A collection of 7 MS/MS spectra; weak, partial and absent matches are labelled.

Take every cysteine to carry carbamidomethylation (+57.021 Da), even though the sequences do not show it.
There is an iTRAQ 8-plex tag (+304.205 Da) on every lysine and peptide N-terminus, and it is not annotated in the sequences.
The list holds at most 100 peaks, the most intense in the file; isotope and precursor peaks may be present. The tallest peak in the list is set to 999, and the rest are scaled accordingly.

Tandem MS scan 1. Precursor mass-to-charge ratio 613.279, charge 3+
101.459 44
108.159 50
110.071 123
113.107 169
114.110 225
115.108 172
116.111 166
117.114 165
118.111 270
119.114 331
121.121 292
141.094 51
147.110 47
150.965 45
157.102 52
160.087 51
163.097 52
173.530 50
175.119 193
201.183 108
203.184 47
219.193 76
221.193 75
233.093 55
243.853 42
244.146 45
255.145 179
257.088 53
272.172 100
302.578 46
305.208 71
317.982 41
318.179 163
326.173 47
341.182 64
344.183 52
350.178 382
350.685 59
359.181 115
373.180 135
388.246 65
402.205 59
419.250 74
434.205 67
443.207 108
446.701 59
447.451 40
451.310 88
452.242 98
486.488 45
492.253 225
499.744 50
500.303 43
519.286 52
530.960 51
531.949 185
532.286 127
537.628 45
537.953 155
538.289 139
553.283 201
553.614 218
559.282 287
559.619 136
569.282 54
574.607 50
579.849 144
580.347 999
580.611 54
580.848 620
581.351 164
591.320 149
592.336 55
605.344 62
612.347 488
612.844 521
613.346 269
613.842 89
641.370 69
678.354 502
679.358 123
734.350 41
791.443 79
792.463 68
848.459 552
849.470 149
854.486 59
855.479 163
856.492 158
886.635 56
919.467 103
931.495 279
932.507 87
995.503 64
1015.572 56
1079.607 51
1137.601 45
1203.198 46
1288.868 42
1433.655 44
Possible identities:
1. M(ox)SS(ph)HM(ox)GLSVGYPR (confidence 55%)
2. M(ox)S(ph)SHM(ox)GLSVGYPR (confidence 45%)
Positional isomers that this scan does not fully resolve.
Ion assignments (best match): 110.071 is Imm-H, 113.107 is reporter, 114.110 is reporter, 115.108 is reporter, 116.111 is reporter, 117.114 is reporter, 118.111 is reporter, 119.114 is reporter, 121.121 is reporter, 175.119 is y1, 255.145 is y2-NH3, 272.172 is y2, 305.208 is cleaved tag, 373.180 is b4-H3PO4++, 446.701 is b5-H3PO4++, 452.242 is b1, 492.253 is y4, 580.611 is parent-H3PO4+++, 591.320 is y5, 678.354 is y6, 679.358 is y6 isotope, 791.443 is y7, 848.459 is y8, 849.470 is y8 isotope, 931.495 is y9-CH4SO, 932.507 is y9-CH4SO isotope, 995.503 is y9

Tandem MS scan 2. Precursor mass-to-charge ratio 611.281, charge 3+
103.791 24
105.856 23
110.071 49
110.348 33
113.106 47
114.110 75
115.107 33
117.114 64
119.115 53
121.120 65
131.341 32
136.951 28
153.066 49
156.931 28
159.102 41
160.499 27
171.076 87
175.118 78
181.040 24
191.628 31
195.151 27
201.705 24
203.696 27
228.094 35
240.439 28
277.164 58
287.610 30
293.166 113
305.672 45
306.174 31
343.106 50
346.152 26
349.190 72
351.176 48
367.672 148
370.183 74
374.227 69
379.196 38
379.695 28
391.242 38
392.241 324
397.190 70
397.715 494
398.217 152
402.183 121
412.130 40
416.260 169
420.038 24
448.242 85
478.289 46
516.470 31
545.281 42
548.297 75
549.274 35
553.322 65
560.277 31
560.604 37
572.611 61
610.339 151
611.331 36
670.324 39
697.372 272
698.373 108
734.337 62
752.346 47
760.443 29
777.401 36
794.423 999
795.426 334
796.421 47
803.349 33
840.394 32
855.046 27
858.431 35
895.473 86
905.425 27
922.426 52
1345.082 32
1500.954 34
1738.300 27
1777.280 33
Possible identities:
1. SSS(ph)M(ox)GSTPSGHGIAR (confidence 60%)
2. SS(ph)SM(ox)GSTPSGHGIAR (confidence 30%)
3. S(ph)SSM(ox)GSTPSGHGIAR (confidence 5%)
Positional isomers that this scan does not fully resolve.
Ion assignments (best match): 110.071 is Imm-H, 113.106 is reporter, 114.110 is reporter, 115.107 is reporter, 117.114 is reporter, 119.115 is reporter, 121.120 is reporter, 175.118 is y1, 277.164 is y5++, 305.672 is y6++, 306.174 is y6++ isotope, 349.190 is y7++, 392.241 is b1, 397.715 is y8++, 398.217 is y8++ isotope, 416.260 is y4, 448.242 is y9++, 548.297 is b3-H3PO4, 549.274 is internal PSGHGI, 553.322 is y5, 697.372 is y7, 698.373 is y7 isotope, 752.346 is b5-H3PO4, 777.401 is y8-NH3, 794.423 is y8, 795.426 is y8 isotope, 796.421 is y8 2nd isotope, 895.473 is y9

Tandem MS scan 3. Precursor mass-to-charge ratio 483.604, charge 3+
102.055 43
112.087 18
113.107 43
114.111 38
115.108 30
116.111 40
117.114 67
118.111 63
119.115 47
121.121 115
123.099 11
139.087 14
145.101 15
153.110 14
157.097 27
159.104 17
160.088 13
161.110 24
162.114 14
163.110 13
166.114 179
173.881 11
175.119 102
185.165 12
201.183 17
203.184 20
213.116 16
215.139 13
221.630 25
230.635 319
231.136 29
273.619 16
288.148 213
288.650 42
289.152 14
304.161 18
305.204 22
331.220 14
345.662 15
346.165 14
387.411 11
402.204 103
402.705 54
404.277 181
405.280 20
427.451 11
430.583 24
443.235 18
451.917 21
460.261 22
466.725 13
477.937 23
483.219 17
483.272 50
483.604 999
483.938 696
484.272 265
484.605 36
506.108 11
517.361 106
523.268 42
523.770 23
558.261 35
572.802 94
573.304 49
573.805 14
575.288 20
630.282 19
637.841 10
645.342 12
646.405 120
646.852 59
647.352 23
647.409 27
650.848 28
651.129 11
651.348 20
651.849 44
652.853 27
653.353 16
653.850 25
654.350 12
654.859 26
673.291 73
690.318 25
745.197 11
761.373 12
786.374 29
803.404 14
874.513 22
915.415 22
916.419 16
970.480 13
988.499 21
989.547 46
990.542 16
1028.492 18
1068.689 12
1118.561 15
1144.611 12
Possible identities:
1. VIEIDDERR (confidence 99%)
Calculated monoisotopic mass: 1447.7938 Da
Ion assignments: 102.055 is Imm-E, 112.087 is Imm-R-NH3, 113.107 is reporter, 114.111 is reporter, 115.108 is reporter, 116.111 is reporter, 117.114 is reporter, 118.111 is reporter, 119.115 is reporter, 121.121 is reporter, 166.114 is y2++, 175.119 is y1, 221.630 is y3-H2O++, 230.635 is y3++, 231.136 is y3++ isotope, 288.148 is y4++, 288.650 is y4++ isotope, 289.152 is y4++ 2nd isotope, 331.220 is y2, 345.662 is y5++, 346.165 is y5++ isotope, 402.204 is y6++, 402.705 is y6++ isotope, 404.277 is b1, 405.280 is b1 isotope, 443.235 is y3-NH3, 460.261 is y3, 466.725 is y7++, 483.604 is parent+++, 483.938 is parent+++ isotope, 484.272 is parent+++ 2nd isotope, 484.605 is parent+++ 3rd isotope, 517.361 is b2, 523.268 is y8++, 523.770 is y8++ isotope, 558.261 is y4-NH3, 575.288 is y4, 637.841 is b8++, 646.405 is b3, 647.409 is b3 isotope, 673.291 is y5-NH3, 690.318 is y5, 786.374 is y6-NH3, 803.404 is y6, 874.513 is b5, 915.415 is y7-NH3, 916.419 is y7-NH3 isotope, 989.547 is b6, 990.542 is b6 isotope, 1028.492 is y8-NH3

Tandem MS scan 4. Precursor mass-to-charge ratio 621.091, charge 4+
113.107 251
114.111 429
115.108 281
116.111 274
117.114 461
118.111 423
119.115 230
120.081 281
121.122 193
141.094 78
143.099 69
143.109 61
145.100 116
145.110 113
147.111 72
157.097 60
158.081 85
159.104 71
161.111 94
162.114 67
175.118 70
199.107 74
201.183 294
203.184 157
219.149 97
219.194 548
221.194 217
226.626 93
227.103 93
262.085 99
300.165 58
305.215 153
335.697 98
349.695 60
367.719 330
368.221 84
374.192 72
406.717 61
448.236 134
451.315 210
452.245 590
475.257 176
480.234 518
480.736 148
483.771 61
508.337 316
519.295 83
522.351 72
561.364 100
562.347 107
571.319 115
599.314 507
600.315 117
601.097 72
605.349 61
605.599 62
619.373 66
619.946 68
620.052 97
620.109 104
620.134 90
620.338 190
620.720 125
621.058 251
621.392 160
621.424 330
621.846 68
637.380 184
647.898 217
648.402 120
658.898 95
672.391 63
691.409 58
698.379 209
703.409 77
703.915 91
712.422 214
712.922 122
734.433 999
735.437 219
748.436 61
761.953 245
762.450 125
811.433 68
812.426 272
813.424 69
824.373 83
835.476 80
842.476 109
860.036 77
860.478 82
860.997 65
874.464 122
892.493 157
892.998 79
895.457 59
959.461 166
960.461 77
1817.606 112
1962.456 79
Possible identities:
1. M(ox)FVNM(ox)VQ(deam)KQPEGK (confidence 85%)
Calculated monoisotopic mass: 2480.3535 Da
Ion assignments: 113.107 is reporter, 114.111 is reporter, 115.108 is reporter, 116.111 is reporter, 117.114 is reporter, 118.111 is reporter, 119.115 is reporter, 121.122 is reporter, 199.107 is internal PE-CO, 227.103 is internal PE, 262.085 is internal NM(ox), 305.215 is cleaved tag, 367.719 is y4++, 368.221 is y4++ isotope, 451.315 is y1, 452.245 is b1, 508.337 is y2, 561.364 is internal KQ, 562.347 is internal Q(deam)K, 571.319 is a2, 599.314 is b2, 600.315 is b2 isotope, 619.373 is y3-H2O, 637.380 is y3, 647.898 is y6++, 648.402 is y6++ isotope, 698.379 is b3, 703.409 is y7-H2O++, 703.915 is y7-H2O++ isotope, 712.422 is y7++, 712.922 is y7++ isotope, 734.433 is y4, 735.437 is y4 isotope, 748.436 is b4-CH4SO, 761.953 is y8++, 762.450 is y8++ isotope, 812.426 is b4, 813.424 is b4 isotope, 835.476 is y9++, 874.464 is b9++, 892.493 is y10++, 892.998 is y10++ isotope, 895.457 is b5-CH4SO, 959.461 is b5, 960.461 is b5 isotope

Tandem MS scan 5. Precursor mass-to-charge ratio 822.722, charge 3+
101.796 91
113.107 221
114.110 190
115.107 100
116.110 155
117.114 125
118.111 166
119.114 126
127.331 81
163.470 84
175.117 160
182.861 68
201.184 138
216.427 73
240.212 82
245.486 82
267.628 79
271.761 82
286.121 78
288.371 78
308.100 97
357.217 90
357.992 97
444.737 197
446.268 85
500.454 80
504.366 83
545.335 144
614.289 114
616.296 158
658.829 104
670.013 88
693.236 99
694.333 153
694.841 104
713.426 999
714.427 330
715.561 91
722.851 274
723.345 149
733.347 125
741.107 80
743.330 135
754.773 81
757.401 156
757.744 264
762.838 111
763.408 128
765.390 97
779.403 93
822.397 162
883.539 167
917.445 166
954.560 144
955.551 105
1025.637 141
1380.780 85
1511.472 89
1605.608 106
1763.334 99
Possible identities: unknown

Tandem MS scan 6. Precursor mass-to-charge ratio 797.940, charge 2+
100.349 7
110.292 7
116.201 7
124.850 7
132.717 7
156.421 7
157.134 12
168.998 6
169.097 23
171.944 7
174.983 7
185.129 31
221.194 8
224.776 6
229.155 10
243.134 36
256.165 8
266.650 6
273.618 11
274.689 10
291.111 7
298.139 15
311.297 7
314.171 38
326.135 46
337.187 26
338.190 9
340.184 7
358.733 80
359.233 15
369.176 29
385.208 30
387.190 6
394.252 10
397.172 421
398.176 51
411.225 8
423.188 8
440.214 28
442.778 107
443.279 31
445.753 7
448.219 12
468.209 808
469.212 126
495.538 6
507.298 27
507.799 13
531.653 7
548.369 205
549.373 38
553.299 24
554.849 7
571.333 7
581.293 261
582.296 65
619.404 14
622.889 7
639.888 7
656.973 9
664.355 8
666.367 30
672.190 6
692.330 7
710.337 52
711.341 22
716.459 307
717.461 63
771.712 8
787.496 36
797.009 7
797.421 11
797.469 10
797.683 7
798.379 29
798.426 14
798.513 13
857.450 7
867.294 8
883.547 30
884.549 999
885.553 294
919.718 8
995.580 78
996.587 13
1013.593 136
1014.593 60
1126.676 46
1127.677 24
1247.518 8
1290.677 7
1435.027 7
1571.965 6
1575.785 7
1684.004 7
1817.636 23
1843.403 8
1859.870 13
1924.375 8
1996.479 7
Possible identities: unassigned

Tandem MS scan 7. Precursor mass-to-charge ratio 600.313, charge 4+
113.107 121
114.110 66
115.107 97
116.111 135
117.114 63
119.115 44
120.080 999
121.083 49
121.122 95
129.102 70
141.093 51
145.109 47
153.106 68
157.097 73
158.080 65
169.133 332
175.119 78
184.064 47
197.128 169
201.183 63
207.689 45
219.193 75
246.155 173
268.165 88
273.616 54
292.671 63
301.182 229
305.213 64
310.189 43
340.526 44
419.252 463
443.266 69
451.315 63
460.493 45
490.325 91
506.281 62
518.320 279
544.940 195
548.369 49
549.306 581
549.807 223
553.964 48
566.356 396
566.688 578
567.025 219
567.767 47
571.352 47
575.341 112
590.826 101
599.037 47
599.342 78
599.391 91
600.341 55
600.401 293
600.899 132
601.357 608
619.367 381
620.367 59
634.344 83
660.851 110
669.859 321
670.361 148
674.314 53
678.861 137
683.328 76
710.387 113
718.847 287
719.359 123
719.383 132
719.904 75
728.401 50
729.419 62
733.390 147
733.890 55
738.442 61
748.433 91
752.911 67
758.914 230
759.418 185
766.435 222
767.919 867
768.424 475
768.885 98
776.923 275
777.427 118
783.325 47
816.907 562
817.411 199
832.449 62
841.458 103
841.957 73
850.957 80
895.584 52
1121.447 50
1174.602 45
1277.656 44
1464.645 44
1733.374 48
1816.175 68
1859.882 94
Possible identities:
1. NVTFPVAST(ph)PDRIIQEAR (confidence 90%)
2. NVTFPVAS(ph)TPDRIIQEAR (confidence 5%)
Positional isomers that this scan does not fully resolve.
Calculated monoisotopic mass: 2397.2360 Da
Ion assignments (best match): 113.107 is reporter, 114.110 is reporter, 115.107 is reporter, 116.111 is reporter, 117.114 is reporter, 119.115 is reporter, 121.122 is reporter, 169.133 is internal PV-CO, 175.119 is y1, 197.128 is internal PV, 246.155 is y2, 268.165 is internal PVA, 305.213 is cleaved tag, 419.252 is b1, 443.266 is y7++, 490.325 is a2, 518.320 is b2, 544.940 is y14+++, 549.306 is y9++, 549.807 is y9++ isotope, 590.826 is y10-H3PO4++, 619.367 is b3, 620.367 is b3 isotope, 634.344 is y11-H3PO4++, 669.859 is y12-H3PO4++, 670.361 is y12-H3PO4++ isotope, 683.328 is y11++, 718.847 is y12++, 719.359 is y12++ isotope, 729.419 is y6, 738.442 is a4, 748.433 is b4-H2O, 766.435 is b4, 767.919 is y14-H3PO4++, 768.424 is y14-H3PO4++ isotope, 816.907 is y14++, 817.411 is y14++ isotope, 841.458 is y15-H3PO4++, 841.957 is y15-H3PO4++ isotope

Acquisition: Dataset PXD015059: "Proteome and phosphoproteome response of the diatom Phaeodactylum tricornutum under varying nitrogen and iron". This one is from Phaeodactylum tricornutum. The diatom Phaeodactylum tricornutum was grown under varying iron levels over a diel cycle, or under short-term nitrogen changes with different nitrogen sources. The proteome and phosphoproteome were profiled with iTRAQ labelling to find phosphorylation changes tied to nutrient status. What were the spectra measured on? LTQ Orbitrap Velos.